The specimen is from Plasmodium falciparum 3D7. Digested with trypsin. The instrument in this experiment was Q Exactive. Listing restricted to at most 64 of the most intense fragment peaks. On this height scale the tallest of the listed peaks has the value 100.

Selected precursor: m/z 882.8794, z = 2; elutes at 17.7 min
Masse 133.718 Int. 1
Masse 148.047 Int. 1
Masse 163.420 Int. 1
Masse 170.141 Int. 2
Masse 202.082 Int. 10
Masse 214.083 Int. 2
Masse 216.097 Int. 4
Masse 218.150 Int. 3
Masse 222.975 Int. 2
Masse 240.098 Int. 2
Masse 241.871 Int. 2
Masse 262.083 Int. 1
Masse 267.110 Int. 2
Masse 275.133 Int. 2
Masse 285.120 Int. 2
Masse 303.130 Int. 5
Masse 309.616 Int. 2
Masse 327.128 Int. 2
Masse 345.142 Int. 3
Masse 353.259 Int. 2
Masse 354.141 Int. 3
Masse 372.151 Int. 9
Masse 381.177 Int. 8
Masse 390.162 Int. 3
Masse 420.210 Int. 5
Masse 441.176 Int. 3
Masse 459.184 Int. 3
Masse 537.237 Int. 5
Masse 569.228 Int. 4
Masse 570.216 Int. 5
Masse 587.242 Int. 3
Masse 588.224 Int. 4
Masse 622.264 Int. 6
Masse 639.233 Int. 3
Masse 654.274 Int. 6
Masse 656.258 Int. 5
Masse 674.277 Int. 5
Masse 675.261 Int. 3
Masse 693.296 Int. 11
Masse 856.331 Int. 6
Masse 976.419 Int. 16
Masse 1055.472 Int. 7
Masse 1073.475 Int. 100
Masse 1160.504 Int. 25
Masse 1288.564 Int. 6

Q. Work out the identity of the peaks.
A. 218.150 (y2 +AK), 420.210 (y4 +SD), 622.264 (y6 +SD), 976.419 (y10), 1073.475 (y11 +P), 537.237 (y11^2+), 1160.504 (y12 +S), 1288.564 (y14 +GA), 202.082 (b2 +SN), 303.130 (b3 +T), 390.162 (b4 +S), 1055.472 (y11-18), 285.120 (b3-18), 372.151 (b4-18), 459.184 (b5-18), 587.242 (b7-18), 588.224 (b7-17), 674.277 (b8-18), 675.261 (b8-17), 275.133 (a3), 216.097 (int(NT)), 345.142 (int(ADAS)), 381.177 (int(PPAD))

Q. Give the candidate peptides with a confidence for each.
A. SNTSSGASPPADASDSDAK
Match confidence: 99%